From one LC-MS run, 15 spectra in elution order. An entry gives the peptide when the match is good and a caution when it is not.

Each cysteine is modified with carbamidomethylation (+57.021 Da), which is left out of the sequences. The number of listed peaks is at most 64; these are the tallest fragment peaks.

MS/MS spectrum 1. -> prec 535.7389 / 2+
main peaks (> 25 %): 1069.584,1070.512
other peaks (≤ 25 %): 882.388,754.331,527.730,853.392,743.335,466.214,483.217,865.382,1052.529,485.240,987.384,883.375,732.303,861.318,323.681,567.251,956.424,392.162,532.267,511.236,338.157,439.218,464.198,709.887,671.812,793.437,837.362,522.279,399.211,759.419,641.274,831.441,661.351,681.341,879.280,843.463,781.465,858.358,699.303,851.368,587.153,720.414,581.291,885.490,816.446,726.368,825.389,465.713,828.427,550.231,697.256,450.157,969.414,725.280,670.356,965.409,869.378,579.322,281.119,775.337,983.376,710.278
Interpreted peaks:
y7	754.33
y9 +GA	882.39
y10 +S	969.41
Best candidate: TSGAGMNMSSK (confidence 50%) or something unlisted (confidence 50%)

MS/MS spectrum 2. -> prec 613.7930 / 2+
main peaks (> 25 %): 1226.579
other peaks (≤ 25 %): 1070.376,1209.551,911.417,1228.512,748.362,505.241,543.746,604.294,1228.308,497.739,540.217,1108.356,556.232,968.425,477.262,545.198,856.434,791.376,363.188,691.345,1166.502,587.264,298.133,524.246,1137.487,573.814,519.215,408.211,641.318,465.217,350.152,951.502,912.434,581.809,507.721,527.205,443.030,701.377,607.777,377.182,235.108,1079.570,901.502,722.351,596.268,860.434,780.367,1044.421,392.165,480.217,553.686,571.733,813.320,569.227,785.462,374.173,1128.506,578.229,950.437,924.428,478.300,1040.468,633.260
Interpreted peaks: none made
Best candidate: unknown

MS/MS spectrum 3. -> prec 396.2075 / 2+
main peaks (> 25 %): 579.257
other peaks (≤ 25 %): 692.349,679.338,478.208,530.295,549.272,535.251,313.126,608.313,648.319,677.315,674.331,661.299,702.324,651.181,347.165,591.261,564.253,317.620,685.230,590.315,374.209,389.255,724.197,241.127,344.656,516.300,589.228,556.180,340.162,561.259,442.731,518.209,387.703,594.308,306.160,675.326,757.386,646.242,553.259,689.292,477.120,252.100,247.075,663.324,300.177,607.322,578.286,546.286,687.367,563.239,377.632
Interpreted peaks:
y3 +DGR	347.17
y4 +M	478.21
y5 +T	579.26
y6 +I	692.35
y6-H2O	674.33
y6-NH3	675.33
internal MD	247.08
Best candidate: VITMDGR (confidence 65%) or something unlisted (confidence 35%)

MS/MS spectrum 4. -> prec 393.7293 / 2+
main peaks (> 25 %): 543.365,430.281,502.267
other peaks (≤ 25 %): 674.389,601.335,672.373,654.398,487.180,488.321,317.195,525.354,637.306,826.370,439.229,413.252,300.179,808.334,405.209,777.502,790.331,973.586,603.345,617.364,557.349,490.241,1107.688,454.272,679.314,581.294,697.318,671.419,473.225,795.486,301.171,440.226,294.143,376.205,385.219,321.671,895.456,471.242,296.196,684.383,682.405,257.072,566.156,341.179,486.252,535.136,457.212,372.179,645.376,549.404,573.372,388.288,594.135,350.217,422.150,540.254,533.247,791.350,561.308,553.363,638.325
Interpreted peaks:
y3 +AAR	317.20
y4 +L	430.28
y5 +I	543.37
y6 +Q	671.42
y4-NH3	413.25
y6-NH3	654.40
prec-NH3²⁺	385.22
Best candidate: DQILAAR (confidence 70%) or something unlisted (confidence 30%)

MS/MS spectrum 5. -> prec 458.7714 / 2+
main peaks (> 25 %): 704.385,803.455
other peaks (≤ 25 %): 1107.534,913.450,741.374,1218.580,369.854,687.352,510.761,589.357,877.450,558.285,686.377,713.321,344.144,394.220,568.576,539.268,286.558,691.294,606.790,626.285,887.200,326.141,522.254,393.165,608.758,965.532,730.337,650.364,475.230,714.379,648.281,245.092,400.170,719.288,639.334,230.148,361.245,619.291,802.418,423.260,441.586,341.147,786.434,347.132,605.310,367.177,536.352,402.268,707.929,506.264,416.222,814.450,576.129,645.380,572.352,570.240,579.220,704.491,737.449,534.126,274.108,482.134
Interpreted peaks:
y3 +ITK	361.25
y5 +EV	589.36
y6 +D	704.39
y7 +V	803.46
y2-H2O	230.15
y6-H2O	686.38
y6-NH3	687.35
y7-NH3	786.43
internal VDE	344.14
Best candidate: IVDEVITK (confidence 75%) or something unlisted (confidence 25%)

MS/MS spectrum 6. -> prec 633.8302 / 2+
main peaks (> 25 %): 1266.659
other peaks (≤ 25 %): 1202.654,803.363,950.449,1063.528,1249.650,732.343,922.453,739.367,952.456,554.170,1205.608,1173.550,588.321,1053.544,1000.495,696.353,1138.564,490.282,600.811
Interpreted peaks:
b6	732.34
b7 +A	803.36
b8 +F	950.45
b9 +I	1063.53
prec	1266.66
Best candidate: M(ox)REVAEAFIGK (confidence 75%) or something unlisted (confidence 25%)

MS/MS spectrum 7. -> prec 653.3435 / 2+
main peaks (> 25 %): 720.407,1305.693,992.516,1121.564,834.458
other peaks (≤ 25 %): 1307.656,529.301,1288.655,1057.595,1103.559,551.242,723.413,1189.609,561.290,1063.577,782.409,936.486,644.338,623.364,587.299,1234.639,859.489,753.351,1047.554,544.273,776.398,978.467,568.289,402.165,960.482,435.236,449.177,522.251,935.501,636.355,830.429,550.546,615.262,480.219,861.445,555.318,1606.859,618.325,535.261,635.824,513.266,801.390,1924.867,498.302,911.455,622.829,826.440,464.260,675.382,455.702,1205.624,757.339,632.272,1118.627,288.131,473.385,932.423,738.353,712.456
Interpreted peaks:
y5	623.36
y6 +P	720.41
y7 +N	834.46
y8 +T	935.50
y9 +G	992.52
y10 +E	1121.56
y10²⁺	561.29
y11 +I	1234.64
b8	782.41
y10-H2O	1103.56
prec-H2O²⁺	644.34
prec	1305.69
internal EGTN	402.17
Best candidate: AIEGTNPVYSVR (confidence 98%)

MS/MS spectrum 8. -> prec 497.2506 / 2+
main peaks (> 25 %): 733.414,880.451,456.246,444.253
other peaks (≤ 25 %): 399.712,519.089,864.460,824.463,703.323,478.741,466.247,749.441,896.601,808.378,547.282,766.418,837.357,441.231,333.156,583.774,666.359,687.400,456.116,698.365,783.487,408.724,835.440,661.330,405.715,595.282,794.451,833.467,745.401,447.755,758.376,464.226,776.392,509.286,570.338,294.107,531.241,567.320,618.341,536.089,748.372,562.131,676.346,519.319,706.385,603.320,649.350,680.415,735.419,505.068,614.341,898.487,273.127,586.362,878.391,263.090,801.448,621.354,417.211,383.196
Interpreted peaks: none made
Best candidate: unassigned

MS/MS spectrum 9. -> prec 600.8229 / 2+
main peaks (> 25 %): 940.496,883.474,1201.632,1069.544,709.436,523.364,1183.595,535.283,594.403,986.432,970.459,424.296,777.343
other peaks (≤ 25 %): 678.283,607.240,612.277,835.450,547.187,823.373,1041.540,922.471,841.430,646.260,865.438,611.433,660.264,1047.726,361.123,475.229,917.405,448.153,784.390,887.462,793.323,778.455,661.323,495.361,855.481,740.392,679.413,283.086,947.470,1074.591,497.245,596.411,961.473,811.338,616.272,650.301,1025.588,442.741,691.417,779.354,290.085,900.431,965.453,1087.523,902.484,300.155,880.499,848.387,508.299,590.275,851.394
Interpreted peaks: none made
Best candidate: unassigned

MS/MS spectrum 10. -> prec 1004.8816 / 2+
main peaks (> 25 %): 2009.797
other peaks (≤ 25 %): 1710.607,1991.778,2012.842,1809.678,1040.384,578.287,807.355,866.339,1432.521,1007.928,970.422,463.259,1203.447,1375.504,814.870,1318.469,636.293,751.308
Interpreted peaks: none made
Best candidate: no peptide assigned

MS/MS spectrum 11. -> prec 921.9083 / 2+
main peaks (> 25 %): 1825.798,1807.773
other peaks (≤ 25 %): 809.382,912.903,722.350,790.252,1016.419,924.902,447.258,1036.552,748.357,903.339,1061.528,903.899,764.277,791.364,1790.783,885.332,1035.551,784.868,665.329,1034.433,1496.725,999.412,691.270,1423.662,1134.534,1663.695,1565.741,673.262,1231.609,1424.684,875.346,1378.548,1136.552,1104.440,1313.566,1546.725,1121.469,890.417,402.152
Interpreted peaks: none made
Best candidate: not identified

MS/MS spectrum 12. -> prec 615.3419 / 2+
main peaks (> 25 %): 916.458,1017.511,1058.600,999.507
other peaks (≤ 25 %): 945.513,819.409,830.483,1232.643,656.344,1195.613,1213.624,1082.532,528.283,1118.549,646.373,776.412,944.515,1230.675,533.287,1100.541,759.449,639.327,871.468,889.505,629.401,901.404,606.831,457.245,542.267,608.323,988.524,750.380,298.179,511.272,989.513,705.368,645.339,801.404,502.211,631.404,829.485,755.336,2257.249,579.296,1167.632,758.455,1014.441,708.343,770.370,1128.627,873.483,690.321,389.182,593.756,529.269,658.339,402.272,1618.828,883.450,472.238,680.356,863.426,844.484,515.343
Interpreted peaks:
y4	402.27
y6 +NI	629.40
y7 +E	758.46
y8 +A	829.49
y9 +D	944.52
y11 +AL	1128.63
b5	472.24
prec-NH3²⁺	606.83
Best candidate: TALDAENIAALK (confidence 90%)

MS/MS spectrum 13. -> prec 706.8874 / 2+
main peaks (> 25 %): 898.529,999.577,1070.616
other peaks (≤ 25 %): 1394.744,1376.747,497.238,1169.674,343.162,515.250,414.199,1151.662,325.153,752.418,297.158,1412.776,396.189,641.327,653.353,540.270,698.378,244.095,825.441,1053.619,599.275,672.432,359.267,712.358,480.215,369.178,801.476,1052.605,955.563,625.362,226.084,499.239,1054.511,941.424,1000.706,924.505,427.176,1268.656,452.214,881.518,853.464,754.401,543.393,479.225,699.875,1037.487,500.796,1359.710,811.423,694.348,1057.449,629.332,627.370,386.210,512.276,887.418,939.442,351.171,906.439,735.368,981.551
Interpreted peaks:
y7	801.48
y8 +P	898.53
y9 +T	999.58
b4	414.20
b5 +T	515.25
b4-H2O	396.19
b5-H2O	497.24
prec-NH3²⁺	698.38
prec	1412.78
internal EN-H2O	226.08
internal EN	244.10
internal VEN-H2O	325.15
internal VEN	343.16
Best candidate: AVENTPASRQAIR (confidence 40%) or something unlisted (confidence 60%)

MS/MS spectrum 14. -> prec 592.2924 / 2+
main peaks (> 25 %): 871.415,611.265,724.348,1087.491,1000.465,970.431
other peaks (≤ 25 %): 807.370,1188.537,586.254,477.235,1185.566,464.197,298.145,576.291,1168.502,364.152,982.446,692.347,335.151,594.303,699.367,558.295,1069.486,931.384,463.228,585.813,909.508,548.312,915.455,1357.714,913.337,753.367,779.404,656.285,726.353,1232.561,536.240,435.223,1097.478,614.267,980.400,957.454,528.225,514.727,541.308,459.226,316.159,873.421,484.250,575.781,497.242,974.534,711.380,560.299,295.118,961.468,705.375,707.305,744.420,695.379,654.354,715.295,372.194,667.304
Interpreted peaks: none made
Best candidate: unassigned

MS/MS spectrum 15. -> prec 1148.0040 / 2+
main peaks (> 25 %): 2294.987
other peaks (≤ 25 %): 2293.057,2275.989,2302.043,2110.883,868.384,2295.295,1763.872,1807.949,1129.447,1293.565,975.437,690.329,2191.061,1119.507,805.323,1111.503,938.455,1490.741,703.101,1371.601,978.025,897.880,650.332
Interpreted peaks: none made
Best candidate: unidentified

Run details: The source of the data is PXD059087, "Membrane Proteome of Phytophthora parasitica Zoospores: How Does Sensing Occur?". Sampled organism(s): Phytophthora nicotianae. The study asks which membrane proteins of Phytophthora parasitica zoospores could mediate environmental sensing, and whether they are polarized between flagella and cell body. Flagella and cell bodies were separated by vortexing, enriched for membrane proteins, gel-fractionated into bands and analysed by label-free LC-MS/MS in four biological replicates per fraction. The sample: material: zoospore flagella membrane fraction; time: zoospore stage; medium: V8 liquid medium, then 2% water agar for 7 days, zoospores released in water; extract: membrane-enriched (Mem-PER), SDS-PAGE gel band in-gel tryptic digest. The digesting enzyme was trypsin. Which instrument? timsTOF Pro.